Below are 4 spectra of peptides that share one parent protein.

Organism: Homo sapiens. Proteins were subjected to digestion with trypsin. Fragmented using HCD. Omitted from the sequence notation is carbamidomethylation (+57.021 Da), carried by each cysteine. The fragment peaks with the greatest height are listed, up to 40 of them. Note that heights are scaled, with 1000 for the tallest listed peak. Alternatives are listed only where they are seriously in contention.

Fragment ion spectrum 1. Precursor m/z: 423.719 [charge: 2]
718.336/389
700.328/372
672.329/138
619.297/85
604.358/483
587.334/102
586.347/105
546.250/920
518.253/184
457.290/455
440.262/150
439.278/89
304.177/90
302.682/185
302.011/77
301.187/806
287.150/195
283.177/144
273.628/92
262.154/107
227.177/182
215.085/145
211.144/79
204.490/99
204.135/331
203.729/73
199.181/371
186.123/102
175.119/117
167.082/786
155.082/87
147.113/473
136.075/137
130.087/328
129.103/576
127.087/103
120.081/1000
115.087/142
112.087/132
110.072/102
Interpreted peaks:
mz,ion
112.087,R-NH3 immonium
120.081,F immonium
127.087,int(PG-CO)
129.103,y1-H2O
130.087,y1-NH3
147.113,y1
155.082,int(PG)
186.123,y2-H2O
204.135,y2
215.085,a2
273.628,b4 2+
283.177,y3-H2O
301.187,y3
302.682,y5 2+
304.177,int(FR)
439.278,y4-H2O
440.262,y4-NH3
457.290,y4
518.253,a4
546.250,b4
587.334,y5-NH3
604.358,y5
672.329,a6
700.328,b6
Top candidate: [Gln->pyro-Glu]-QMFRPGK
Confidence: secure
Lower-ranked matches: -

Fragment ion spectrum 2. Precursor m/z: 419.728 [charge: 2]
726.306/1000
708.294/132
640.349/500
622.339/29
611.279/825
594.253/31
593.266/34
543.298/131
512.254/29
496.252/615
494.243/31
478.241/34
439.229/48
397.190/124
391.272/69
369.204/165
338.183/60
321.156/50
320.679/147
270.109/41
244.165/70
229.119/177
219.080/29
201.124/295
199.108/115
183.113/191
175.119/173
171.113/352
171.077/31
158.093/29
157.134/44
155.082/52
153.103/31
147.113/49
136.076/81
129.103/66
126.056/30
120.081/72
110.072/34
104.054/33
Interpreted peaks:
mz,ion
104.054,M immonium
129.103,y1-H2O
147.113,y1
171.113,a2
199.108,b2
244.165,y2
320.679,y6 2+
369.204,y7 2+
397.190,int(PPMA)
494.243,int(PPPMA)
543.298,y5
640.349,y6
Top candidate: TPPPMAPK
Confidence: secure
Lower-ranked matches: -

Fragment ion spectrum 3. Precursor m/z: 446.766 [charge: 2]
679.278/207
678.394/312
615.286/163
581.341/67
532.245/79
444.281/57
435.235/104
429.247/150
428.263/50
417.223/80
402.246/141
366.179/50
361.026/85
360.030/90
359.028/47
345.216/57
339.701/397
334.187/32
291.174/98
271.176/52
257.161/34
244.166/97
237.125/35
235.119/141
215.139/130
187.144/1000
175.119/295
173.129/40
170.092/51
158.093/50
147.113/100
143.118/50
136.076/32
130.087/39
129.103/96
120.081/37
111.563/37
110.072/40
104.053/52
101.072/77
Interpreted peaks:
mz,ion
110.072,H immonium
129.103,y1-H2O
130.087,y1-NH3
147.113,y1
187.144,a2
215.139,b2
235.119,int(PH)
244.166,y2
291.174,y5 2+
334.187,int(PHV)
339.701,y6 2+
345.216,y3
435.235,int(PHVT)
444.281,y4
581.341,y5
678.394,y6
Top candidate: TLPHVTPK
Confidence: secure
Lower-ranked matches: -

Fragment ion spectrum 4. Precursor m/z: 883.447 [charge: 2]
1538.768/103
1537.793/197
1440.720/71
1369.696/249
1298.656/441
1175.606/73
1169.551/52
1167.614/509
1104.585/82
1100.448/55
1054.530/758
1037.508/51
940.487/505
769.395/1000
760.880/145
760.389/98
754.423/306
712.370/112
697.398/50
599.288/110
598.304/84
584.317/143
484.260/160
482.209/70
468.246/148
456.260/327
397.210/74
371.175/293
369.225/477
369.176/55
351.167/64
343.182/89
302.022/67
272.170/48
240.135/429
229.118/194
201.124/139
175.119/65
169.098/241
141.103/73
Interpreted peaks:
mz,ion
141.103,int(PA-CO)
169.098,int(PA)
175.119,y1
201.124,a2
229.118,b2
240.135,int(PAA)
272.170,y2
369.176,int(EPAA)
369.225,y3
371.175,int(PAAM)
397.210,b4
456.260,y4
468.246,b5
484.260,int(PAAML)
584.317,y5
598.304,int(PAAMLN)
599.288,b6
697.398,y6
712.370,b7
754.423,y7
760.389,y15-H2O 2+
760.880,y15-NH3 2+
769.395,y15 2+
940.487,y9
1037.508,y10-NH3
1054.530,y10
1167.614,y11
1298.656,y12
1369.696,y13
1440.720,y14
1537.793,y15
Top candidate: VEPAAMLNGEGLQSPPR
Confidence: secure
Lower-ranked matches: -

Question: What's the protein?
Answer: Synaptopodin 2-like protein (SYNPO2L, Q9H987).

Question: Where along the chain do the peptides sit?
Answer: VEPAAMLNGEGLQSPPR (408-424), QMFRPGK (635-641), TLPHVTPK (697-704), TPPPMAPK (705-712).

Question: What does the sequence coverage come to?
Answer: 40/977 residues (4%).